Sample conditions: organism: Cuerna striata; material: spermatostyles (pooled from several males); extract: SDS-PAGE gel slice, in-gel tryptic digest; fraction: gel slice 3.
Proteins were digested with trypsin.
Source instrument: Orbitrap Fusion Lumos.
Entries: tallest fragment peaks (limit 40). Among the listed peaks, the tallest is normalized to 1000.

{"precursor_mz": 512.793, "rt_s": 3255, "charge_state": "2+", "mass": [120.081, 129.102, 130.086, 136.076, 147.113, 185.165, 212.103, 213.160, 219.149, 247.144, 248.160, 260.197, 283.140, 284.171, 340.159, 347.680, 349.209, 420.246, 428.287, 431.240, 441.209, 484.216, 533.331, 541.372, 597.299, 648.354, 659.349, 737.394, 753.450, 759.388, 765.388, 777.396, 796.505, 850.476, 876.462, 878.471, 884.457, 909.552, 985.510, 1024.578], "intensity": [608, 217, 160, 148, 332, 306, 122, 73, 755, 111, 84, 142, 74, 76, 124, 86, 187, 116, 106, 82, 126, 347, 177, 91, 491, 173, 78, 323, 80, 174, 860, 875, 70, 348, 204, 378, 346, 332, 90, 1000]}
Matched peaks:
147.11: y_1 +K
260.20: y_2 +L
428.29: y_4 +PA
541.37: y_5 +L
753.45: y_7 +PD
909.55: y_8 +R
484.22: b_4
597.30: b_5 +L
347.68: b_6++ +P
765.39: b_7 +A
878.47: b_8 +L
129.10: y_1-H2O
130.09: y_1-NH3
737.39: a_7
850.48: a_8
1024.58: prec
Peptide: DRPDLPALK
ID confidence: 99%
Modified residues: none; Matched intensity: 51%; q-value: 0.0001; Protein match: Enoyl-[acyl-carrier-protein] reductase, mitochondrial (g.20942, A0A1B6EQ08); Residues the ladder does not order: P3-D4